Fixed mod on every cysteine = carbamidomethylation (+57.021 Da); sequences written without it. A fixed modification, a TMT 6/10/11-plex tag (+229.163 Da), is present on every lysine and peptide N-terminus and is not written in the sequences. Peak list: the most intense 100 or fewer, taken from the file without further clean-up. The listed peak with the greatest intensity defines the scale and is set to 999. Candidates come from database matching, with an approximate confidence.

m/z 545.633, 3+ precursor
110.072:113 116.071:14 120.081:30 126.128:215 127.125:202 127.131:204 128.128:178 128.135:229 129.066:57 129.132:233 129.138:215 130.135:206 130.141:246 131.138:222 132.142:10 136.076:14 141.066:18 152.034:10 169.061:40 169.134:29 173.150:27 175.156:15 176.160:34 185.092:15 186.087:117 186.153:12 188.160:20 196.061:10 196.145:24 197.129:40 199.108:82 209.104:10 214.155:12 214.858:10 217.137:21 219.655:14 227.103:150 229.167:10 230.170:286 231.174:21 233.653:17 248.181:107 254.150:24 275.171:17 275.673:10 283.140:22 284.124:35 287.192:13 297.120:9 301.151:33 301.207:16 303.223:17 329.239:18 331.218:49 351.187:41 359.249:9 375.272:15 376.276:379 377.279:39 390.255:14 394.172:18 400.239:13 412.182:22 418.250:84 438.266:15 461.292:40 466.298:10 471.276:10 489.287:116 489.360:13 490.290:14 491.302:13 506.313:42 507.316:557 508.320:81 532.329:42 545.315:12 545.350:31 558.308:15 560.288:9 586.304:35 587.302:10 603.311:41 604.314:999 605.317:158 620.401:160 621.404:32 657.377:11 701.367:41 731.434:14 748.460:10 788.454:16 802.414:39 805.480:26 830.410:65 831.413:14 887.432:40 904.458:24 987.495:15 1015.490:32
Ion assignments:
mz,ion
376.276,y1
507.316,y2
620.401,y3
748.460,y4
805.480,y5
331.218,b1
418.250,b2
489.287,b3
604.314,b4
701.367,b5
830.410,b6
887.432,b7
1015.490,b8
359.249,y1-17
731.434,y4-17
788.454,y5-17
400.239,b2-18
471.276,b3-18
586.304,b4-18
303.223,a1
390.255,a2
461.292,a3
802.414,a6
987.495,a8
186.087,internal GQ
199.108,internal PE-28
227.103,internal PE
284.124,internal ADP
412.182,internal PEGQ
230.170,cleaved tag
126.128,reporter
127.125,reporter
127.131,reporter
128.128,reporter
128.135,reporter
129.132,reporter
129.138,reporter
130.135,reporter
130.141,reporter
131.138,reporter
132.142,reporter 13C
231.174,cleaved tag 13C
377.279,y1 13C
490.290,b3 13C
508.320,y2 13C
587.302,b4-18 13C
605.317,b4 13C
621.404,y3 13C
831.413,b6 13C
Potential peptides: {"TSADPEGQIMK": "99%"}
Molecular formula: C64[13C]8H121N15[15N]2O23S
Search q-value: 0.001

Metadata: The sample was obtained from Plasmodium falciparum. Digestion protease: trypsin. Instrument = Q Exactive; fragmentation = HCD.